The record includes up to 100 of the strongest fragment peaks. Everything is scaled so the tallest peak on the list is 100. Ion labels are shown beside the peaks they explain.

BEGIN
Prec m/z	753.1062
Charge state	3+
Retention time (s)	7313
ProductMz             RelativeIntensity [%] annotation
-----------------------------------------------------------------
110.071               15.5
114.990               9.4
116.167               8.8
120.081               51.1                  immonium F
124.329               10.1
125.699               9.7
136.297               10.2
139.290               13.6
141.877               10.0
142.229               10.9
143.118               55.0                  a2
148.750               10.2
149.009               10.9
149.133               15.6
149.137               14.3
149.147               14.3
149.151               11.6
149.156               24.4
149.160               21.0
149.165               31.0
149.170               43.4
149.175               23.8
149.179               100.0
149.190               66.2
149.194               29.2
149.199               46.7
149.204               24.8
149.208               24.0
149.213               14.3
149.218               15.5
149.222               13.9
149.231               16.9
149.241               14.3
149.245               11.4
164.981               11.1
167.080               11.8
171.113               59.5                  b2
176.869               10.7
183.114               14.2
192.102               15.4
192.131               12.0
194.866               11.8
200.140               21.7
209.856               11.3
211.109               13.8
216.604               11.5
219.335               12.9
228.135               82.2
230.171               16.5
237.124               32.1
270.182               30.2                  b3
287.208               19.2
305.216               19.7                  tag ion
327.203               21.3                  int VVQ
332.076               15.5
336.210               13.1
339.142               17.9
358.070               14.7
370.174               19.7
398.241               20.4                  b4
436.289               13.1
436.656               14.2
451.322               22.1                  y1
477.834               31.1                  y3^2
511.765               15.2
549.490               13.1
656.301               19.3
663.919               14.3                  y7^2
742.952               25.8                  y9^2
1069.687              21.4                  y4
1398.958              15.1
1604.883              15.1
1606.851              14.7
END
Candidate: AVVQVFEGTSGIDAK[+304.2071]K[+304.2071]
Certainty: firm, 99%
Modified residues: a TMTpro tag on K15 and a TMTpro tag on K16
Molecular formula: C89[13C]14H171N21[15N]4O30
Calculated mass: 2256.2975 Da
Mass error: -0.3 ppm
Protein: V-type proton ATPase subunit B, brain isoform (Atp6v1b2, P62814)
Order not fixed by the main ion series: A1-V2, V5-E7, G8-T9, S10-I12, A14-K15

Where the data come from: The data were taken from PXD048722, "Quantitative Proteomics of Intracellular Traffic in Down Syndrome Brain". This one is from Mus musculus. Sample details: strain: Ts65Dn x B6C3F1 offspring; material: cerebral cortex synaptic fraction; extract: Triton-insoluble synaptic fraction. Protease used: trypsin. What were the spectra measured on? Orbitrap Fusion.